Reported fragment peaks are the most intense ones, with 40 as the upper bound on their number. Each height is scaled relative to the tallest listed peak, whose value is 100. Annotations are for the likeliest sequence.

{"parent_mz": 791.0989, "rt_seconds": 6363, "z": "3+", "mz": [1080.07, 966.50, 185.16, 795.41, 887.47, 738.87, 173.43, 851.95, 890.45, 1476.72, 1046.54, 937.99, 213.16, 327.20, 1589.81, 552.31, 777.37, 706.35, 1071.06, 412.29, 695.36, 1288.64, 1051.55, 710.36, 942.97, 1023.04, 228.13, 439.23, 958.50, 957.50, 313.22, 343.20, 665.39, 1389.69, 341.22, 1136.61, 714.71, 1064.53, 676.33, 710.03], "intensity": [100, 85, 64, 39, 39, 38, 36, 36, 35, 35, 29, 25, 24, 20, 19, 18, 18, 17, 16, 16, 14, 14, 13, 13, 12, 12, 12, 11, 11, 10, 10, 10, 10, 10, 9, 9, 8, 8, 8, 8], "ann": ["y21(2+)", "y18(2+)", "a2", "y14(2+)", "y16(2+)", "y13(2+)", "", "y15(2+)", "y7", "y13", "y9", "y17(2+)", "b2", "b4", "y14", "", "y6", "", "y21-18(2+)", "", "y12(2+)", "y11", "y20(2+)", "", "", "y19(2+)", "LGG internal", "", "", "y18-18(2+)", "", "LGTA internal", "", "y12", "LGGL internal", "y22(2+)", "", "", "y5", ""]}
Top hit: VLGGLGTAIISTNQGVITDK(cm)EAR
Confidence: moderate
Neutral mass: 2370.275 Da

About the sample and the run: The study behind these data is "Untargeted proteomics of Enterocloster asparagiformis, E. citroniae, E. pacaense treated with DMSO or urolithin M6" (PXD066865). Sample details: material: cell lysate; treatment: vehicle (DMSO); time: 4 h. Digest: trypsin. The mass spectrometer was Orbitrap Fusion.